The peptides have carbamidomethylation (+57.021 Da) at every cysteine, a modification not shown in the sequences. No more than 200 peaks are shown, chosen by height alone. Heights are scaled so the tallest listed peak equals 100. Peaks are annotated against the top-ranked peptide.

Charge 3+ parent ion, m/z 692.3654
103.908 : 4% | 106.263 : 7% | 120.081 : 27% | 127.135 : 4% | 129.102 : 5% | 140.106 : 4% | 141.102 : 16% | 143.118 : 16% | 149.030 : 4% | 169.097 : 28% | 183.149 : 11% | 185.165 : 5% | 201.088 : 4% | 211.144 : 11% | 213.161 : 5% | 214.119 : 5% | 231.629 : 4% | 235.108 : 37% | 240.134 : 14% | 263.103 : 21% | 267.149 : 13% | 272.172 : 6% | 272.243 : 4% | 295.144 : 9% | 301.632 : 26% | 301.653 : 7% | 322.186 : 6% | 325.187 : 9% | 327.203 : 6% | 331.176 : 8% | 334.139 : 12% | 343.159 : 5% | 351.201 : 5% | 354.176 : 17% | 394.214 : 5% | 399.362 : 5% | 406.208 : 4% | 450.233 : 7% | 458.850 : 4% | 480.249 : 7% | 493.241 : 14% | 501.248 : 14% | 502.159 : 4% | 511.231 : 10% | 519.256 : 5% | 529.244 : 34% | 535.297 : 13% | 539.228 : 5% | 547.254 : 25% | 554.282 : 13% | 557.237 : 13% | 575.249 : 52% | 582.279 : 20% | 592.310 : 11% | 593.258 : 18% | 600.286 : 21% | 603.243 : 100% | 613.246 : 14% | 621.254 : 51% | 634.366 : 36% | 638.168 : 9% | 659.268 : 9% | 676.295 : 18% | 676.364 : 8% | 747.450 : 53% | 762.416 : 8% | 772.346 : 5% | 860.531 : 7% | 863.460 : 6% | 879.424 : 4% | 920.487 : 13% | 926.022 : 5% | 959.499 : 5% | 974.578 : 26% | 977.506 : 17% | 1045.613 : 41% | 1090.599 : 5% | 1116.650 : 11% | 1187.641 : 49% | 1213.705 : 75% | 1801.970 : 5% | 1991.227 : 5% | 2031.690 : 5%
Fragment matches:
m/z 120.081: imm. F
m/z 129.102: y1-H2O
m/z 235.108: a2
m/z 263.103: b2
m/z 325.187: int(PLN)
m/z 327.203: int(NVL)
m/z 331.176: y2-H2O
m/z 334.139: b3
m/z 343.159: int(ENV)
m/z 406.208: y3
m/z 480.249: y9-H2O²⁺
m/z 493.241: y4
m/z 592.310: y5
m/z 659.268: b6-NH3
m/z 676.295: b6
m/z 762.416: y7
m/z 772.346: b7-NH3
m/z 863.460: y8
m/z 959.499: y9-H2O
m/z 977.506: y9
m/z 1090.599: y10
m/z 1187.641: y11
Matches:
1) DFAENVLVPLNTGIVSGW[Oxidation]K, 75%
2) other, 25%
Measured neutral mass: 2074.074 Da

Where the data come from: The sample is from Xenopus laevis. Stage NF60 calvaria cleaned with collagenase/trypsin and dried, chondroitinase-treated, then extracted sequentially with 4 M guanidine (E1) and 0.5 M EDTA (E2). SP3 cleanup and trypsin digestion, reversed-phase nanoLC on UltiMate 3000 with Q Exactive HF-X, HCD. Sample conditions: material: calvaria bone (frontoparietal); time: stage NF60 (metamorphic tadpole). Protease for the digest: trypsin. MS instrument: Q Exactive HF-X. Processing: isotope clusters collapsed and converted to charge 1; other peaks left as measured.